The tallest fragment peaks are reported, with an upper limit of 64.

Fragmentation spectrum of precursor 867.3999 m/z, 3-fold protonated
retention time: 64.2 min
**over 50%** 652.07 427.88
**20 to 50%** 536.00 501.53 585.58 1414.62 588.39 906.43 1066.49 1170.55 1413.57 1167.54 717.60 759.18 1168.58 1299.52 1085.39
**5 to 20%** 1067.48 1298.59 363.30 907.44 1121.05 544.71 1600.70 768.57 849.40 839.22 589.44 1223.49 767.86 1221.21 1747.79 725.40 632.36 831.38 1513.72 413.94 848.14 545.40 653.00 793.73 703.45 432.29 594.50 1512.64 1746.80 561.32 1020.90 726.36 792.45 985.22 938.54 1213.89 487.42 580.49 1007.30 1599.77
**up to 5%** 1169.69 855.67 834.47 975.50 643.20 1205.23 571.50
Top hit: (+42.01)-P(+15.99)K(+304.21)HEFSVDMTC(+57.02)GGC(+57.02)AEAVSR
Confidence in the match: likely, 65%
Other possibilities: (+42.01)-PK(+304.21)H(+15.99)EFSVDMTC(+57.02)GGC(+57.02)AEAVSR (unlikely, 30%)
The fragments leave the site open.
From protein: Copper transport protein ATOX1 (ATOX1, O00244)
Residues: 2-21
Protein's organism: Homo sapiens
What each peak is under the best match: y4 432.29 | y5 561.32 | y6 632.36 | y7 792.45 | y8 849.40 | y9 906.43 | y10 1066.49 | y11 1167.54 | y12 1298.59 | y13 1413.57 | y14 1512.64 | y15 1599.77 | y16 1746.80 | y17++ 938.54 | y19++ 1223.49 | b2 588.39 | b3 725.40 | b3++ 363.30 | b4++ 427.88 | b5++ 501.53 | b6++ 544.71 | b7++ 594.50 | b8++ 652.07 | b9++ 717.60 | b10++ 767.86 | b11++ 848.14 | b14++ 985.22 | b16++ 1085.39 | y8-H2O 831.38 | b2-NH3 571.50 | b6-H2O++ 536.00 | b7-H2O++ 585.58 | b10-H2O++ 759.18 | b2 13C 589.44 | y9 13C 907.44 | y10 13C 1067.48 | y11 13C 1168.58

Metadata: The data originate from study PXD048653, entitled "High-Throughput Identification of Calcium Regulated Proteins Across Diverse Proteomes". organism=Homo sapiens. Sample details: strain: HEK293T; material: cell lysate, soluble fraction after heating; treatment: thermal gradient 42-62 °C (PISA); fraction: 2. Proteins were digested with trypsin. For these measurements the instrument was Orbitrap Eclipse and fragmentation was done by CID. Low-resolution MS/MS; allow 0.5 m/z on fragment masses.